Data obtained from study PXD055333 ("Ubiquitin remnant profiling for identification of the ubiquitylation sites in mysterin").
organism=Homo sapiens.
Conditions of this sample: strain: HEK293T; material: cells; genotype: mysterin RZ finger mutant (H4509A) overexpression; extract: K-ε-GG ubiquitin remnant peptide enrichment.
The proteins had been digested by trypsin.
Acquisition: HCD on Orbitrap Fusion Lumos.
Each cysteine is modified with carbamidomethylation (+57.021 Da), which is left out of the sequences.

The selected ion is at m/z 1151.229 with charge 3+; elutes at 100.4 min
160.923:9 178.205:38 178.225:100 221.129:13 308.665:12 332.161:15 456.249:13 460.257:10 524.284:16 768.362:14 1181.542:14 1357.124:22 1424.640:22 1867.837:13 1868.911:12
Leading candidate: TFTYLLGSDAAALLFNSK(+114.04)NEDLNAEDVYSR (about even)
Identified fragments: 1424.64 (y12), 1357.12 (y24++), 524.28 (y4), 332.16 (b3-H2O), 1181.54 (y10), 768.36 (y6), 1867.84 (y15), 221.13 (a2)